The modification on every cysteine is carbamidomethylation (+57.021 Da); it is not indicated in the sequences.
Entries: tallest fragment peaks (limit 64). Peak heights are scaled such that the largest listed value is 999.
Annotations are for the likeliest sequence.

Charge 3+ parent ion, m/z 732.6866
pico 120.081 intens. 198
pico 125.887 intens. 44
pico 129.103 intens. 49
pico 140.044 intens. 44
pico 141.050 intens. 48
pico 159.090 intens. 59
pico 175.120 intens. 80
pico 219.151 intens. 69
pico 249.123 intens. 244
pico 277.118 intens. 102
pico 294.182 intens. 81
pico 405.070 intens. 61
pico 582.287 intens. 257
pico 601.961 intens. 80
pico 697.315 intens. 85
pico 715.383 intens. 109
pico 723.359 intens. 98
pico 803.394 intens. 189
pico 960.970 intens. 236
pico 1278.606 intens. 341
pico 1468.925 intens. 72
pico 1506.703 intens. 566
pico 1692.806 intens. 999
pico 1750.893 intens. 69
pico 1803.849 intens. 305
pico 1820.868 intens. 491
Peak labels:
y1 +R	175.120
y10^2	582.287
y11 +D	1278.606
y12^2 +N[+0.9840]	697.315
y13 +L	1506.703
y14^2 +V	803.394
y15 +S	1692.806
y16 +Q	1820.868
b2 +EF	277.118
y16-NH3	1803.849
a2	249.123
imm F	120.081
Rank 1: EFVQSVLN[+0.9840]DSSELADETRR (confidence 0.98)
Monoisotopic mass: 2195.0342 Da
Share of listed intensity explained: 78%
Bond coverage: 9 of 18
Taxon: Trichoplusia ni

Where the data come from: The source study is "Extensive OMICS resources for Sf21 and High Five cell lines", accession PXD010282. The study covers Spodoptera frugiperda and Trichoplusia ni. Experimental condition: strain: High Five; material: cells; extract: tryptic peptides, high pH reversed-phase prefractionated; method: MaxQuant Andromeda peak list, HCD FTMS. Digestion was done with trypsin. Fragments with a clear isotope pattern were recalculated as singly charged ions.